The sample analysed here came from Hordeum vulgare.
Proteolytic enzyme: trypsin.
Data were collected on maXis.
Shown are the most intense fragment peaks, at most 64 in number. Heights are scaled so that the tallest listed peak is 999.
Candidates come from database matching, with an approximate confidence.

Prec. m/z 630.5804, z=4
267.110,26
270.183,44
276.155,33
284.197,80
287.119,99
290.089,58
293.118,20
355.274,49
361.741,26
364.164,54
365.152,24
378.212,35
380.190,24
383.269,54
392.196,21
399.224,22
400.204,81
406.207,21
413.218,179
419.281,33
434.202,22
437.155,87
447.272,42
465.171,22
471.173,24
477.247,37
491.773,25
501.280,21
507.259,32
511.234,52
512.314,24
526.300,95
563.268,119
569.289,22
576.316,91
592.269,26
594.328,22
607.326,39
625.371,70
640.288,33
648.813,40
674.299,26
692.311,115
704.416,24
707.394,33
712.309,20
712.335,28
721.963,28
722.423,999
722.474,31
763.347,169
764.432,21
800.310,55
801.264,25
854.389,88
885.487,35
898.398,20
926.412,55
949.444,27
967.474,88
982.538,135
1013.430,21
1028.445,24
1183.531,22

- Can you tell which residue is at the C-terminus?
  The residue is lysine (K).

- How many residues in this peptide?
  Peptide length = 21 residues.

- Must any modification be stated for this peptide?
  Yes: carbamidomethylation on C6.

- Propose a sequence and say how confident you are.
  LGLVEC(cam)MNHELLQPYPVLHEK (0.99)

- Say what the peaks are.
  267.110 = internal HE, 270.183 = internal GLV, 276.155 = y2, 284.197 = b3, 355.274 = a4, 383.269 = b4, 399.224 = internal GLVE, 413.218 = y3, 447.272 = internal PVLH, 491.773 = y8 2+, 512.314 = b5, 526.300 = y4, 576.316 = internal PVLHE, 592.269 = b10 2+, 625.371 = y5, 640.288 = b11-NH3 2+, 648.813 = b11 2+, 704.416 = y6-H2O, 707.394 = internal PYPVLH, 722.423 = y6, 885.487 = y7, 982.538 = y8, 1183.531 = b10

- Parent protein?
  ERBB-3 BINDING PROTEIN 1 (LOC123441079, A0A8I6WJQ9), residues 289 to 309.

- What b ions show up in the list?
  b3, b4, b5, b10 and b11.